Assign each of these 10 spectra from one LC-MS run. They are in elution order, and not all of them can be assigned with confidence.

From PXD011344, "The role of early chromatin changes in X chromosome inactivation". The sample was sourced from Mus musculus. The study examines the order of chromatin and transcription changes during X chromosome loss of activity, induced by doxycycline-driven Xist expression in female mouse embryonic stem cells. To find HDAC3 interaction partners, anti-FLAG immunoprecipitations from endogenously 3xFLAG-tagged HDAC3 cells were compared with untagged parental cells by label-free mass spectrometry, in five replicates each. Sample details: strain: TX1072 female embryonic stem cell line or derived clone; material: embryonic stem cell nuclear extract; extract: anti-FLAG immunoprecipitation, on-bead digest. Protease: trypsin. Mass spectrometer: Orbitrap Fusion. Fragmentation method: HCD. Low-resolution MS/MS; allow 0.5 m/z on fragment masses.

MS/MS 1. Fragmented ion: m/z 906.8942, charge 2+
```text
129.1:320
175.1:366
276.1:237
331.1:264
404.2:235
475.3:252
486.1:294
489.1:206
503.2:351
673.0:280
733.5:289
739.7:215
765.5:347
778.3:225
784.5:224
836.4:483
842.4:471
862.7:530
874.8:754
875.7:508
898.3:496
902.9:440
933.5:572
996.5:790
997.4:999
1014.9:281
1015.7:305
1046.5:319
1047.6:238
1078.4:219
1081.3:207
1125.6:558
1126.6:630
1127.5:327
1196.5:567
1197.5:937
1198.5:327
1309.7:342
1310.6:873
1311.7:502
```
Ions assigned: 175.1: y1+ | 276.1: b3+ | 404.2: b4+ | 475.3: a5+ | 486.1: b5-NH3+ | 503.2: b5+ | 765.5: y8+ | 996.5: y11+ | 1125.6: y12+ | 1196.5: y13+ | 1309.7: y14+
Shortlist:
1. GDCQVLAEGSSGSSQSGSR isolated at M+1, probability 90%
Intensity explained: 26%
Organism: Mus musculus

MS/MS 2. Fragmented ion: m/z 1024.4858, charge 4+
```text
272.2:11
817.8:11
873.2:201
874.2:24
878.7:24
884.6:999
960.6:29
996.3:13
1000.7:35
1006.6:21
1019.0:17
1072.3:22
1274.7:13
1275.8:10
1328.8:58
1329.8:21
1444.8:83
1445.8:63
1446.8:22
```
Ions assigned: 960.6: y9+ | 1072.3: b20++
Shortlist:
1. QQVSWEQEFLVGNSPGGSGRALCMVCGAEIRSPSADTAR isolated at M+1, probability 25%
2. DRGDASASLEVWVEVEGIDEFEPIFTQDQYFFSLR, probability 20%

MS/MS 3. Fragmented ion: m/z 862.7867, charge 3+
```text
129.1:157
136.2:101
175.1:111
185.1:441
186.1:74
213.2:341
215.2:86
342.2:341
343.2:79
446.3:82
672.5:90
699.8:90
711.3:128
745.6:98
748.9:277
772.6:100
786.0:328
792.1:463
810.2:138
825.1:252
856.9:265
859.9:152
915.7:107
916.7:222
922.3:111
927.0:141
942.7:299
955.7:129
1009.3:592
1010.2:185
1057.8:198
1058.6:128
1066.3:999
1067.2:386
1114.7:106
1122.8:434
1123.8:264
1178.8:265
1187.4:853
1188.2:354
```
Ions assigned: 175.1: y1+ | 185.1: a2+ | 213.2: b2+ | 342.2: b3+ | 711.3: y18+++ | 745.6: y12++ | 748.9: y19+++ | 810.2: y13++ | 825.1: y21+++ | 856.9: precursor-H2O+++ | 859.9: y14++ | 916.7: y15++ | 1009.3: y17++ | 1066.3: y18++ | 1122.8: y19++ | 1187.4: y20++
Shortlist:
1. LVEINGQNVENKSRDEIVEMIR isolated at M+1, probability 80%
2. LVEIN(+0.98)GQNVENKSRDEIVEMIR, probability 5%
The 1 Da shift has two readings: isotope or deamidation.
Organism: Mus musculus

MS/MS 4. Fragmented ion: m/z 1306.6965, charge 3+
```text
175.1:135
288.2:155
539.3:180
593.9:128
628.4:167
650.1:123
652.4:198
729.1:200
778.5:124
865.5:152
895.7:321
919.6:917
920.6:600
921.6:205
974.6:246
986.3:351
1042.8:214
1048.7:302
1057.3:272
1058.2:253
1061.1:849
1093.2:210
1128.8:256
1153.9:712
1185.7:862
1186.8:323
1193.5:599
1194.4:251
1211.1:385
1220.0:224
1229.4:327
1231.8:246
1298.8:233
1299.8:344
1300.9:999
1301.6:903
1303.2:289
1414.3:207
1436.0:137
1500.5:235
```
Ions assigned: 175.1: y1+ | 288.2: y2+ or b3+ | 539.3: y4+ | 650.1: y11++ or y17+++ | 652.4: y5+ | 729.1: b13++ | 778.5: b14++ | 919.6: y8+ | 920.6: y8+ isotope | 986.3: b18++ | 1042.8: b19++ | 1048.7: y9+ | 1057.3: y28+++ | 1093.2: b20++ | 1128.8: b21++ | 1185.7: y10+ | 1186.8: y10+ isotope | 1220.0: b23-H2O++ | 1298.8: y11+
Shortlist:
1. TGELPHLRNPDILVGENDLTALSYLHEPAVLHNLR isolated at M+1, probability 60%
2. TGELPHLRNPDILVGEN(+0.98)DLTALSYLHEPAVLHNLR, probability 5%
The 1 Da shift has two readings: isotope or deamidation.

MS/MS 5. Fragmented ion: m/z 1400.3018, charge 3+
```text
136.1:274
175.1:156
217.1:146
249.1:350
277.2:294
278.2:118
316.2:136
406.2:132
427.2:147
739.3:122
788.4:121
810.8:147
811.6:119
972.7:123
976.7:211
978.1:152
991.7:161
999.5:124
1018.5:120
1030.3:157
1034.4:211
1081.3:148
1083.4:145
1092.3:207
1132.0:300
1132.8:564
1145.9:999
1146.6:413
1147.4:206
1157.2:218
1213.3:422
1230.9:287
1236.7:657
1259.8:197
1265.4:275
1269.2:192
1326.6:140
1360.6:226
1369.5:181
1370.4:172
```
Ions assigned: 136.1: immonium Y | 175.1: y1+ | 249.1: a2+ | 277.2: b2+ | 406.2: b3+ | 810.8: y13++ | 976.7: y16++ | 1030.3: b9-H2O+ | 1269.2: y21++ | 1360.6: y11+ | 1369.5: y23++
Shortlist:
1. YIESPLESESPNDSLILEDDSEDFISDNREENQNVR isolated at M+1, probability 50%
2. YIESPLESESPNDSLILEDDSEDFISDN(+0.98)REENQNVR, probability 10%
3. YIESPLESESPNDSLILEDDSEDFISDNREENQ(+0.98)NVR, probability 10%
4. YIESPLESESPNDSLILEDDSEDFISDNREEN(+0.98)QNVR, probability 5%

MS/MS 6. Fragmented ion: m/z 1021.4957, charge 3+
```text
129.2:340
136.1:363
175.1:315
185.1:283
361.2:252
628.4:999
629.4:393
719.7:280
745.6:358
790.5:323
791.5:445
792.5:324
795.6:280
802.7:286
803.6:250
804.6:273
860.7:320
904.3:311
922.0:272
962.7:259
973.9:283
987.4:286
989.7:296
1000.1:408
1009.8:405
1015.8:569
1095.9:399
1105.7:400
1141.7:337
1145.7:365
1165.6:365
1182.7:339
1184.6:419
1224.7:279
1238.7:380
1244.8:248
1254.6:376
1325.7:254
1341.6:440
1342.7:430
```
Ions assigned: 175.1: y1+ | 719.7: b14++ | 973.9: y28+++ | 987.4: y19++ | 1145.7: y22++ | 1224.7: y12+ | 1325.7: y13+
Shortlist:
1. AAVSCRPSTSECNMGNKTGAAAPVMEPILR isolated at M+1, probability 55%
2. TTTYTQGVPQNQGDLEYQM(+15.99)STTARAKR isolated at M+1, probability 10%
The fragments do not clearly separate these candidates.

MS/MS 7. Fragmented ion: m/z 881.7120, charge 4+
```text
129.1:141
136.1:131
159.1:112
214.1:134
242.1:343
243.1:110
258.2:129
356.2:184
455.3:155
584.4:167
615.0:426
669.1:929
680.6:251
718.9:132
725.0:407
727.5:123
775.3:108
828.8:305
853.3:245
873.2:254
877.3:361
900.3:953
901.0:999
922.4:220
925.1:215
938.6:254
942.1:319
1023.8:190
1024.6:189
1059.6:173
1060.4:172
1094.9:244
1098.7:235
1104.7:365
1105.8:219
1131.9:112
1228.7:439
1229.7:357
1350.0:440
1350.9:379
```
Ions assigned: 129.1: y1-H2O+ | 214.1: a2+ | 242.1: b2+ | 258.2: y2-NH3+ | 356.2: b3+ | 455.3: b4+ | 584.4: b5+ | 615.0: y12++ | 680.6: y13++ | 775.3: y7+ | 877.3: precursor-H2O++++ | 900.3: y25+++ | 922.4: b8+ | 1023.8: y28+++ or b18-H2O++ | 1094.9: y30+++ | 1131.9: y11+ or y31-NH3+++ | 1228.7: y12+ | 1229.7: y12+ isotope | 1350.0: y25++
Shortlist:
1. LQNVEQLPPDEIKELCQSVMPAGIDKISTAQK isolated at M+1, probability 90%
Intensity explained: 46%
Organism: Mus musculus

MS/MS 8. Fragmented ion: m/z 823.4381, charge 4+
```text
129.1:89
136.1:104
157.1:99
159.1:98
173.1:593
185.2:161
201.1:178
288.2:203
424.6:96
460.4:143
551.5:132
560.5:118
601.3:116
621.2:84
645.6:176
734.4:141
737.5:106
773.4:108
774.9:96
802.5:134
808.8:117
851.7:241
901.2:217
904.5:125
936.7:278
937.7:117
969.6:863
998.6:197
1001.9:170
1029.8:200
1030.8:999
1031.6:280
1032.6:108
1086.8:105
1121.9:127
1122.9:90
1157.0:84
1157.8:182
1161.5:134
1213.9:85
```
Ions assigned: 157.1: y1-H2O+ | 173.1: a2+ | 201.1: b2+ | 288.2: y2+ | 560.5: b12++ | 601.3: y16+++ | 645.6: y11++ | 734.4: y6+ | 737.5: y13++ | 851.7: y15++ | 901.2: y16++ | 904.5: y8+ | 936.7: y17++ | 969.6: y28+++ | 998.6: y29+++ | 1001.9: b30+++ | 1029.8: y19++ | 1030.8: y30+++ | 1121.9: y21++ | 1157.0: y22++ | 1161.5: y10+ | 1213.9: y23++
Shortlist:
1. SLPSPSSAHLAALSVAVVELAKEQGITDDDLR isolated at M+1, probability 90%
Intensity explained: 71%
Organism: Mus musculus

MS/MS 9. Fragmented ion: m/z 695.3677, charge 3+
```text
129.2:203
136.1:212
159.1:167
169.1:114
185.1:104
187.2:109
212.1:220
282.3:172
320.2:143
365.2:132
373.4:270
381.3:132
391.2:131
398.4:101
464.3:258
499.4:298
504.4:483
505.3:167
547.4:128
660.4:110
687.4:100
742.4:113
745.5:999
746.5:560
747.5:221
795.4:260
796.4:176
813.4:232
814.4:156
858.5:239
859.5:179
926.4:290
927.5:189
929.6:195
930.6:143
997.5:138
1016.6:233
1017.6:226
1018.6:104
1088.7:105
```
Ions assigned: 129.2: a1+ or y1-H2O+ | 136.1: immonium Y | 320.2: b2+ | 365.2: y3+ | 373.4: y7++ | 391.2: b3+ | 464.3: y4+ | 499.4: b9++ | 504.4: b4+ | 505.3: b4+ isotope | 742.4: b6+ | 745.5: y7+ | 746.5: y7+ isotope | 795.4: b7-H2O+ | 813.4: b7+ | 814.4: b7+ isotope | 858.5: y8+ | 926.4: b8+ | 927.5: b8+ isotope | 929.6: y9+ | 930.6: y9+ isotope | 997.5: b9+ | 1016.6: y10+
Shortlist:
1. RYAIC(+47.98)SALAASALPALVMSK, probability 85%
Mass error: +0.3 ppm
Intensity explained: 71%
Organism: Mus musculus

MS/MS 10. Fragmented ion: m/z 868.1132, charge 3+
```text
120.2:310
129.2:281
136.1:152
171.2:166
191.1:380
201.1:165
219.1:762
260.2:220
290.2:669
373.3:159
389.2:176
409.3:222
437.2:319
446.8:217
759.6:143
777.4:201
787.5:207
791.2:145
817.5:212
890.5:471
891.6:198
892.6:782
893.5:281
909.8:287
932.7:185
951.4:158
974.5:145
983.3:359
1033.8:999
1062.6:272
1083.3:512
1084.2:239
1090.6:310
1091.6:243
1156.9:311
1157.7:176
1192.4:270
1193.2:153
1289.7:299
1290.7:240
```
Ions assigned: 120.2: immonium F | 129.2: y1-H2O+ | 191.1: a2+ | 201.1: b2-H2O+ | 219.1: b2+ | 260.2: y2+ | 290.2: b3+ | 373.3: y3+ | 409.3: a4+ | 437.2: b4+ | 787.5: y7+ | 890.5: y8+ | 891.6: y8+ isotope | 909.8: y17++ | 974.5: y18-NH3++ or y18-H2O++ | 983.3: y18++ | 1033.8: y19++ | 1083.3: y20++ | 1090.6: y10+ | 1091.6: y10+ isotope | 1156.9: y21++ | 1192.4: y22++ | 1289.7: y12+ | 1290.7: y12+ isotope
Shortlist:
1. AFAFVTFADDKVAQSLCGEDLIIK isolated at M+1, probability 85%
2. AFAFVTFADDKVAQ(+0.98)SLCGEDLIIK, probability 5%
The 1 Da shift has two readings: isotope or deamidation.
Intensity explained: 70%
Organism: Mus musculus